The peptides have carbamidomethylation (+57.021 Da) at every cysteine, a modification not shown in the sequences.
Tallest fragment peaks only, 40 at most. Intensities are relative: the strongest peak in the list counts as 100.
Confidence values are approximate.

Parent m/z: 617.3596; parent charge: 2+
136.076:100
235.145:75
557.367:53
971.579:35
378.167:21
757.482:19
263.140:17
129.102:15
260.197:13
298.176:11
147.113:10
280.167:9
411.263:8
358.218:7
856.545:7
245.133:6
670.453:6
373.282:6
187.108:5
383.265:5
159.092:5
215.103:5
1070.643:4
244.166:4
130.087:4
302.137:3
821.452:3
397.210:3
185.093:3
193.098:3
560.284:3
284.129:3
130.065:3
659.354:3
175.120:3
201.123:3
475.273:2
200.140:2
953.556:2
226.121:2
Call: YVDVSIPSIIK [0.99]
PTMs: none; Chemical formula: C58H96N12O17; Theoretical neutral mass: 1232.7016 Da; Share of listed intensity explained: 88%; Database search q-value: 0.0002
Assigned peaks:
ion	m/z
y1-H2O	129.102
y1-NH3	130.087
Imm-Y	136.076
y1	147.113
internal PS	185.093
internal VS	187.108
internal SI	201.123
internal VD	215.103
a2	235.145
y2	260.197
b2	263.140
internal SIP-H2O	280.167
internal SIP	298.176
internal DVS	302.137
y3	373.282
b3	378.167
internal IPSI	411.263
y5	557.367
y6	670.453
y7	757.482
y8	856.545
y9	971.579
y10	1070.643

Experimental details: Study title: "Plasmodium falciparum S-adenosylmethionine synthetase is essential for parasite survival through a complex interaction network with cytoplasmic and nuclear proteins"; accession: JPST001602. Recorded for this sample: organism: Plasmodium falciparum; strain: NF54; extract: streptavidin pull-down of biotinylated proteins; method: nanoLC-MS/MS Orbitrap Exploris 480 DDA positive mode. For digestion, trypsin was used. Fragmented by HCD.